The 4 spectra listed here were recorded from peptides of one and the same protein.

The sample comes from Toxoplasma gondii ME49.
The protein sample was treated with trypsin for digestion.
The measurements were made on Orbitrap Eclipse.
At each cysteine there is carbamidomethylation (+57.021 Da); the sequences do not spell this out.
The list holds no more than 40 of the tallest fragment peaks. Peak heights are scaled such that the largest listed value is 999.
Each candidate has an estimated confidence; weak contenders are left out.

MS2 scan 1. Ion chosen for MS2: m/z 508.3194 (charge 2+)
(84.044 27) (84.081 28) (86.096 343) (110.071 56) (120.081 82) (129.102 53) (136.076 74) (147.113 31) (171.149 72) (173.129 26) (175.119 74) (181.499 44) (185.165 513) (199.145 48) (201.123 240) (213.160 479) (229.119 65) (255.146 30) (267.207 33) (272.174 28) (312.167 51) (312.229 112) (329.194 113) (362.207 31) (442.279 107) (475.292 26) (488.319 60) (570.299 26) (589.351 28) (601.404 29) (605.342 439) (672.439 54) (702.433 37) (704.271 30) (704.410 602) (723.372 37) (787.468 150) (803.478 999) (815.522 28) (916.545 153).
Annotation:
- immonium L/I, 86.096
- immonium Y, 136.076
- int. VV-CO, 171.149
- y1, 175.119
- a2, 185.165
- int. VV, 199.145
- b2, 213.160
- y2-NH3, 255.146
- y2, 272.174
- y3-NH3, 312.167
- b3, 312.229
- y3, 329.194
- int. VVY, 362.207
- y4, 442.279
- int. LVVY, 475.292
- y5, 605.342
- y6, 704.410
- y7, 803.478
Matches: {"VLVVYLGPR": 0.99}
Probable co-eluting peptide: VEDALSILR [z=2] - b2 229.119, y4 488.319, y5 601.404, y6 672.439, y7 787.468

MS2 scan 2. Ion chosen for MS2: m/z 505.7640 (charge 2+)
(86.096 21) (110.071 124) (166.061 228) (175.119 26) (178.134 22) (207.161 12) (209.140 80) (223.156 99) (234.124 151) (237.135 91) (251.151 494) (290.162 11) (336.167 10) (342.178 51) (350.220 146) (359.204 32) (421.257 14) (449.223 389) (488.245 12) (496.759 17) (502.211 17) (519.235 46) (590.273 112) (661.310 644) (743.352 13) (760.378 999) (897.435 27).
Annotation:
- immonium L/I, 86.096
- immonium H, 110.071
- y1, 175.119
- int. HV-CO, 209.140
- a2, 223.156
- int. HV, 237.135
- b2, 251.151
- y3-NH3, 342.178
- b3, 350.220
- y3, 359.204
- b4, 421.257
- y8²⁺, 449.223
- prec-H2O²⁺, 496.759
- y4-NH3, 502.211
- y4, 519.235
- y5, 590.273
- y6, 661.310
- y7-NH3, 743.352
- y7, 760.378
- y8, 897.435
Matches: {"IHVAACPSR": 0.99}

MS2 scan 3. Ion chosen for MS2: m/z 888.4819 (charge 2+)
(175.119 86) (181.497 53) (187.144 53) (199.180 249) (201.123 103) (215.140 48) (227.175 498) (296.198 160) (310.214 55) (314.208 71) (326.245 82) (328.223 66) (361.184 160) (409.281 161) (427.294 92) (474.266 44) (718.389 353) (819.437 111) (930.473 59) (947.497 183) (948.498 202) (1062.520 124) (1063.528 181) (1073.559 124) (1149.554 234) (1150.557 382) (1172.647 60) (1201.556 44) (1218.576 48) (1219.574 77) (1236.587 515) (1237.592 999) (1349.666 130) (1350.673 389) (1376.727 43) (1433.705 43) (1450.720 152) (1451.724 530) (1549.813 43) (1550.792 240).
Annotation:
- y1, 175.119
- int. TL-CO, 187.144
- a2, 199.180
- int. VT, 201.123
- int. TL, 215.140
- b2, 227.175
- int. LVT-H2O, 296.198
- int. LVT, 314.208
- b3, 326.245
- y3, 361.184
- b4-H2O, 409.281
- b4, 427.294
- y4, 474.266
- y6, 718.389
- y7, 819.437
- y8-NH3, 930.473
- y8, 947.497
- y8 iso1, 948.498
- y9, 1062.520
- y10, 1149.554
- y11-H2O, 1218.576
- y11, 1236.587
- y12, 1349.666
- y13, 1450.720
Matches: {"ILVTLSSDQTPFLGER": 0.99}

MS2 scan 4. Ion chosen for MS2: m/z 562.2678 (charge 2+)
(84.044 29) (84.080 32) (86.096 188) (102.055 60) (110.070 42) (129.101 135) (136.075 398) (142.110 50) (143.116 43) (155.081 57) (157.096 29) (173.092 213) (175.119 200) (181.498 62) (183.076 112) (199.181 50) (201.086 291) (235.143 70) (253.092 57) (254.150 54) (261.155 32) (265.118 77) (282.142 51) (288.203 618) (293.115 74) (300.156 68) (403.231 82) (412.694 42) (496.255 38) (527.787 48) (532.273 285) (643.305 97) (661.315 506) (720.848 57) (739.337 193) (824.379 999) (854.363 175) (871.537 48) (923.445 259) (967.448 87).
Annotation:
- immonium E-H2O, 84.044
- immonium L/I, 86.096
- a1, 102.055
- immonium Y, 136.075
- a2, 173.092
- y1, 175.119
- b2-H2O, 183.076
- b2, 201.086
- int. YE-CO, 265.118
- b3-H2O, 282.142
- y2, 288.203
- int. YE, 293.115
- b3, 300.156
- y3, 403.231
- y6²⁺, 412.694
- y4, 532.273
- y5-H2O, 643.305
- y5, 661.315
- y6, 824.379
- y7, 923.445
Matches: {"EAVYEEDIR": 0.99}

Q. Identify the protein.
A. Uncharacterized protein (TGME49_217680, S8EUV4).